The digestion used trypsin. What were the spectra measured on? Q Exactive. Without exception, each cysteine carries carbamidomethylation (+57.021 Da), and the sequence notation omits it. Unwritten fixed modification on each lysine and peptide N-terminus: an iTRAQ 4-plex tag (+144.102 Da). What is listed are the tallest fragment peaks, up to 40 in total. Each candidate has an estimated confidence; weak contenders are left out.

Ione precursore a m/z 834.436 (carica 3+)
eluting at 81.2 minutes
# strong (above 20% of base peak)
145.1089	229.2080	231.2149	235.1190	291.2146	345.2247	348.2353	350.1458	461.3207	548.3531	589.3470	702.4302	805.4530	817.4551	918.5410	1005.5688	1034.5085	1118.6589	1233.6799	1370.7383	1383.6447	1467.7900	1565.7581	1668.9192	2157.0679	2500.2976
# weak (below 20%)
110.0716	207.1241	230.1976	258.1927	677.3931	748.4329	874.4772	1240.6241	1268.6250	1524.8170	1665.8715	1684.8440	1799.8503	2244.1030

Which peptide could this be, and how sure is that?
* LSPFLN(deam)GCPHDLSLGAESLGK, probability 99%

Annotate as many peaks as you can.
110.0716: Imm-H | 145.1089: cleaved tag | 207.1241: int PH-28 | 230.1976: a_1 | 235.1190: int PH | 258.1927: b_1 | 291.2146: y_1 | 345.2247: b_2 | 348.2353: y_2 | 350.1458: int PHD | 461.3207: y_3 | 548.3531: y_4 | 589.3470: b_4 | 677.3931: y_5 | 702.4302: b_5 | 748.4329: y_6 | 805.4530: y_7 | 817.4551: b_6 | 874.4772: b_7 | 918.5410: y_8 | 1005.5688: y_9 | 1034.5085: b_8 | 1118.6589: y_10 | 1233.6799: y_11 | 1240.6241: a_10 | 1268.6250: b_10 | 1370.7383: y_12 | 1383.6447: b_11 | 1467.7900: y_13 | 1565.7581: b_13-18 | 1684.8440: y_15 | 2157.0679: y_19 | 2244.1030: y_20

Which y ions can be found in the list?
y1, y2, y3, y4, y5, y6, y7, y8, y9, y10, y11, y12, y13, y15, y19 and y20.

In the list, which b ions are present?
b1, b2, b4, b5, b6, b7, b8, b10 and b11.